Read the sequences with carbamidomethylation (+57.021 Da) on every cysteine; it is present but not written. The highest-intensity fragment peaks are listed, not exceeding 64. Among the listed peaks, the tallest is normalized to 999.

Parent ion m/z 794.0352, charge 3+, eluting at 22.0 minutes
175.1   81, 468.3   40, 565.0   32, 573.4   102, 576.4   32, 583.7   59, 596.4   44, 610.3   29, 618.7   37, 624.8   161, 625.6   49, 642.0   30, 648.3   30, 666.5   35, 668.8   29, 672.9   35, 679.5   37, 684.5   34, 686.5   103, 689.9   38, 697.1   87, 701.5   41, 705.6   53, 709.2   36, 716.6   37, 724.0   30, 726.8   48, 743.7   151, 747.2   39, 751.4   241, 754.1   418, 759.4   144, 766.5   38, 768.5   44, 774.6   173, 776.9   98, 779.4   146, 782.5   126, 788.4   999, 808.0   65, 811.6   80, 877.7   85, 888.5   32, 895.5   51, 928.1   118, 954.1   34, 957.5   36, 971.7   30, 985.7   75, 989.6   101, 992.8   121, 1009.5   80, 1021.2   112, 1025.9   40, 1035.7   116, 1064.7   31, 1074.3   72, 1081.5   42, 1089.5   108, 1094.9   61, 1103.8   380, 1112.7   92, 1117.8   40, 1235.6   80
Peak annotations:
  175.1 y1
  468.3 y4
  596.4 y5
  759.4 y6
  888.5 y7
  989.6 y8
  573.4 y9^2+
  686.5 y11^2+
  743.7 y12^2+
  808.0 y13^2+
  624.8 y15^3+
  751.4 y18^3+
  610.3 b5
  766.5 b6
  895.5 b7
  1009.5 b8
  1235.6 b10
  811.6 b13^2+
  985.7 b16^2+
  1103.8 b18^2+
  1089.5 b9-NH3
  788.4 precursor-H2O^3+
Ranking:
* ESYETRENPERTEYQGVHR 99%
PTMs: none
Chemical formula: C99H150N32O37
Theoretical neutral mass: 2379.0840 Da
Precursor error: -0.1 ppm
Share of listed intensity explained: 53%
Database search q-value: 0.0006
Order taken from the database: S2-E4, P9-E10, V17-H18

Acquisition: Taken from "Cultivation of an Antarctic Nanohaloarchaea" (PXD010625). Sample details: run type: fraction series; organism: Candidatus Nanohaloarchaeum antarcticus with Halorubrum lacusprofundi (enrichment co-culture); material: cells (whole cell protein extract); extract: SDS-PAGE gel slice, in-gel trypsin digest; fraction: gel slice 52-95 kDa. Digestion protease: trypsin. Spectra were acquired on Orbitrap Fusion Lumos. Fragment m/z values are accurate only to about 0.5.